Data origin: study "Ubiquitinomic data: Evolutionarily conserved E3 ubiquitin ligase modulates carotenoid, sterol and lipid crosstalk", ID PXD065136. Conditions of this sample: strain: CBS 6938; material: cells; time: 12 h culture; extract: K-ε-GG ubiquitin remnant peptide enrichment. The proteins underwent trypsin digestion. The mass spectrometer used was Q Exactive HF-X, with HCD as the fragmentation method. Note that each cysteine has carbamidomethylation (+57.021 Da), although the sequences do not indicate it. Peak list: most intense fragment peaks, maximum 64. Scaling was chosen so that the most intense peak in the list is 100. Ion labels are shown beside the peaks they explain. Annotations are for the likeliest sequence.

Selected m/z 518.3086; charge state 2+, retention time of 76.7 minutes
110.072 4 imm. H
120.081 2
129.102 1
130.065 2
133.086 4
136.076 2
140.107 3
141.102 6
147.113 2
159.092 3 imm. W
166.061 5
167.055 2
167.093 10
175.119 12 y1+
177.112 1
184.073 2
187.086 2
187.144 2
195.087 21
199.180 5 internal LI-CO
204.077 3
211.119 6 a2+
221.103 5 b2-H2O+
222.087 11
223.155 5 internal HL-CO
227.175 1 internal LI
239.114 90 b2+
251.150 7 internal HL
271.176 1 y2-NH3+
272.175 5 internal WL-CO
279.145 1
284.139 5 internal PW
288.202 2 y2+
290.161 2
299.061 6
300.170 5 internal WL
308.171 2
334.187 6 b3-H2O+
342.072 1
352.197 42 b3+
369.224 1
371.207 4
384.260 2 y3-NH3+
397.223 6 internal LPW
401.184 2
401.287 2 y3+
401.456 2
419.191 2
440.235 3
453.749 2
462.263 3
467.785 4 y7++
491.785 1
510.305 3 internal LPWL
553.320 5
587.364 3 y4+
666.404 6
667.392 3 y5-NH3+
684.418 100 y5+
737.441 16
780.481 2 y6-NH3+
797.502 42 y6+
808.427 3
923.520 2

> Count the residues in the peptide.
8 amino acid residues.

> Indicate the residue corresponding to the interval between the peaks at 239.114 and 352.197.
The spacing comes out at 113.083. That corresponds to leucine or isoleucine (L/I), residue mass 113.084.

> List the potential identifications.
- THLPWLIR (confidence 0.99)

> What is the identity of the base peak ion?
The signal at m/z 684.418 is annotated y5+: the last 5 residues (PWLIR), charge 1+.

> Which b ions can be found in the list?
b2 and b3.

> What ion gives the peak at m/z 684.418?
The peak at m/z 684.418 is assigned to y5+, which represents the last 5 residues (PWLIR), charge 1+.

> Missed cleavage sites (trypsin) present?
No missed cleavages.